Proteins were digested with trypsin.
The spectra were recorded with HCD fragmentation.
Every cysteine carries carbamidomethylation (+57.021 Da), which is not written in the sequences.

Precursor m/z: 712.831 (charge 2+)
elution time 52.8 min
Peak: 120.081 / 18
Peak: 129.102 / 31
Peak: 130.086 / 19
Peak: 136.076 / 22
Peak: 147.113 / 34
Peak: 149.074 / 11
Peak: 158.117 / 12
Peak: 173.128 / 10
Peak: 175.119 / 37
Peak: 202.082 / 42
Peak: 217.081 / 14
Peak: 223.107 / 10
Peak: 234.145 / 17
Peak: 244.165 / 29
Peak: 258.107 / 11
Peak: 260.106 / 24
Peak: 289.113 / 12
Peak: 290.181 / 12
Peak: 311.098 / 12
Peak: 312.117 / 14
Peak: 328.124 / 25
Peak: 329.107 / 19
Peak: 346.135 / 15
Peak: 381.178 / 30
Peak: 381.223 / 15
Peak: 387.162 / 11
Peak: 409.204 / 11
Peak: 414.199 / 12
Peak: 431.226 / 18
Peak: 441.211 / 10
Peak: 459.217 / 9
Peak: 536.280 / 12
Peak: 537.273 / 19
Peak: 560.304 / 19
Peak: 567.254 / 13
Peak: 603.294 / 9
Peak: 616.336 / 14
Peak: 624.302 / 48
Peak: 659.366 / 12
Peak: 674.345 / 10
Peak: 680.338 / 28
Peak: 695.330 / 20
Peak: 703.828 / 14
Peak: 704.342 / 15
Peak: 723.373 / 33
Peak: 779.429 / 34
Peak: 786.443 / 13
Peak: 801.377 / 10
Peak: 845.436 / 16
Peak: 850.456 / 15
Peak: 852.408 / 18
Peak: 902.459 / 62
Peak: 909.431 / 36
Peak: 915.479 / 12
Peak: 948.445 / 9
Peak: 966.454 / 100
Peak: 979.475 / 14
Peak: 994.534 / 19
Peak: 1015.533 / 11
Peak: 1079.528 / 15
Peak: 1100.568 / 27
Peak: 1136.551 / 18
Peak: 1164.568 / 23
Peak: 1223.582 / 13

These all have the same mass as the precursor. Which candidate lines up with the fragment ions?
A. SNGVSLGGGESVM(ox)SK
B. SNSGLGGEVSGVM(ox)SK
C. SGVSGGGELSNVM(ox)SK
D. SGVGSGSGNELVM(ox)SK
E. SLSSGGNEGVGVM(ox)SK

The answer is B. b and y ions matched: 5 for A, 17 for B, 3 for C, 3 for D and 4 for E.

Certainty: near certain, 99%
What each peak is:
  129.102 y1-H2O
  130.086 y1-NH3
  147.113 y1
  202.082 b2
  234.145 y2
  289.113 b3
  328.124 b4-H2O
  329.107 b4-NH3
  346.135 b4
  381.178 y3
  431.226 a5
  441.211 b5-H2O
  459.217 b5
  537.273 y5
  560.304 y6-CH4SO
  603.294 y13-H2O(2+)
  624.302 y6
  659.366 y7-CH4SO
  703.828 precursor-H2O(2+)
  723.373 y7
  801.377 b9
  845.436 y9-CH4SO
  852.408 y8
  902.459 y10-CH4SO
  909.431 y9
  948.445 y10-H2O
  966.454 y10
  1015.533 y11-CH4SO
  1079.528 y11
  1136.551 y12
  1223.582 y13